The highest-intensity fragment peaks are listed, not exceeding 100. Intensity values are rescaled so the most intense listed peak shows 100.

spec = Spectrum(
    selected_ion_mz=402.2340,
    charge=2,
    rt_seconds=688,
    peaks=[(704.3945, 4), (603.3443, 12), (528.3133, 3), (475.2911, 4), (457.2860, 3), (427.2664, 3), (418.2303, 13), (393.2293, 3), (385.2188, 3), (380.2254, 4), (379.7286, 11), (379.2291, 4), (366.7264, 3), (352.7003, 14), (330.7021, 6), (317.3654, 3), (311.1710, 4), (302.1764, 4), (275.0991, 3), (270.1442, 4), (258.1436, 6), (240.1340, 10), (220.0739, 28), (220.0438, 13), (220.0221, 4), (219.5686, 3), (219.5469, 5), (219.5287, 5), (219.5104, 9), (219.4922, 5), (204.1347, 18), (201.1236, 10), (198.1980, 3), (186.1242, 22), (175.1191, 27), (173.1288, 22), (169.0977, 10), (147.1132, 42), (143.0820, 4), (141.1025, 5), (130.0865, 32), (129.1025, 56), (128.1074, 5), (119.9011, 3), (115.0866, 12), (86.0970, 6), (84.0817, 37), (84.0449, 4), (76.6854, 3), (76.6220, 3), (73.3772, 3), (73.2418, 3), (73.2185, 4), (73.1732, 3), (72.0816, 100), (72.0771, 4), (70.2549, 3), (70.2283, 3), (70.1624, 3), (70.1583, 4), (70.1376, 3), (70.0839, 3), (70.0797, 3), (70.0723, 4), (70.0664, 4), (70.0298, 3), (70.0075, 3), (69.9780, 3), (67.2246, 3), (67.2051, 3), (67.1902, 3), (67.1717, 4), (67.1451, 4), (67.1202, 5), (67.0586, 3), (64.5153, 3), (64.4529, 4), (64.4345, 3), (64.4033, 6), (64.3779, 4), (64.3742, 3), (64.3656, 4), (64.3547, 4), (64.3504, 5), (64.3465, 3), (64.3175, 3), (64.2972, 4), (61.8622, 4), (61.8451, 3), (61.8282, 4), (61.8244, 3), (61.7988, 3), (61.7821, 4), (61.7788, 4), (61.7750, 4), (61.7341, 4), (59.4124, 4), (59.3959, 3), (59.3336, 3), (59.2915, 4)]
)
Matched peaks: 147.1132 [y1+]; 418.2303 [y4+]; 603.3443 [y5+]; 302.1764 [y5++]; 704.3945 [y6+]; 352.7003 [y6++]; 201.1236 [b2+]; 528.3133 [b5+]; 129.1025 [y1-H2O+]; 130.0865 [y1-NH3+]; 258.1436 [y2-H2O+]; 173.1288 [a2+]; 393.2293 [p-H2O++]; 72.0816 [imm(V)]; 84.0449 [imm(E-H2O)]; 84.0817 [imm(K-NH3)]
Putative peptide: VTK[+57.0215]AAEK
Conf.: 0.90
Also possible: none
Mods: carbamidomethylation on K3
Molecular formula: C34H62N10O12
Theoretical neutral mass: 802.4549 Da
Intensity explained: 46%
Bond coverage: 5 of 6
Observed mass: 802.453 Da
Order not fixed by the main ion series: none

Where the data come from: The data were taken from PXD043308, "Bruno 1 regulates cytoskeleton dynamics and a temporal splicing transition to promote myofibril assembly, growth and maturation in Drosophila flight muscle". Source species: Drosophila melanogaster. Conditions of this sample: material: flight muscle. Cleavage enzyme: trypsin. Fragmentation: HCD; instrument: Q Exactive HF.